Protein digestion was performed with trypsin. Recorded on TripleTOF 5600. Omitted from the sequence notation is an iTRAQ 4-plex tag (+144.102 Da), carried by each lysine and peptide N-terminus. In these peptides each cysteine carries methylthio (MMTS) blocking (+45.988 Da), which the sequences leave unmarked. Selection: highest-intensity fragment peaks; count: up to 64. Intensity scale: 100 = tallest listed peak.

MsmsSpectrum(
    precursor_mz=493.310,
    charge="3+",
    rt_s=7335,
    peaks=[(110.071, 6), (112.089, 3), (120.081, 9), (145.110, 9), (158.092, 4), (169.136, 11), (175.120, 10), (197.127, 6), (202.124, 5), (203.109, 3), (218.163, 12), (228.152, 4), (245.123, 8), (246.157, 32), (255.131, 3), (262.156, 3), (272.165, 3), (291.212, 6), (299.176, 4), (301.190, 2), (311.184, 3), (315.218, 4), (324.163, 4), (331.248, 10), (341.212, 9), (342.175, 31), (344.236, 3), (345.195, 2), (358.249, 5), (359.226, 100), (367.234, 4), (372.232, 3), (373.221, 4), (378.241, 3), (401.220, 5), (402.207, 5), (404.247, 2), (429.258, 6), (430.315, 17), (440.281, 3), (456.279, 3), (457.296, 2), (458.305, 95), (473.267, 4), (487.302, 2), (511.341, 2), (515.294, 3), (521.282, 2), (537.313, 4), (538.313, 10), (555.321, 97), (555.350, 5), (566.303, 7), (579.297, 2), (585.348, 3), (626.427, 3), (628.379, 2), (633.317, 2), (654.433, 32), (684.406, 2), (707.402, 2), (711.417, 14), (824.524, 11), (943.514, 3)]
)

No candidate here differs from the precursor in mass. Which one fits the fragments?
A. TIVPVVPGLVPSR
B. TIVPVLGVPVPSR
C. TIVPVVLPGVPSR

Candidate B, TIVPVLGVPVPSR. Ion types: b and y; matched: 6 for A, 8 for B and 6 for C.

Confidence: 99%
Peak annotations:
- 145.11: whole tag
- 158.09: y1-17
- 169.14: VP-28 internal
- 175.12: y1
- 197.13: VP internal
- 218.16: a1
- 245.12: y2-17
- 246.16: b1
- 262.16: y2
- 331.25: a2
- 342.18: y3-17
- 367.23: PVLG internal
- 404.25: y8-17^2
- 430.32: a3
- 458.31: b3
- 487.30: p-18^3
- 537.31: y5-18
- 555.32: y5
- 654.43: b5
- 711.42: y7
- 824.52: b7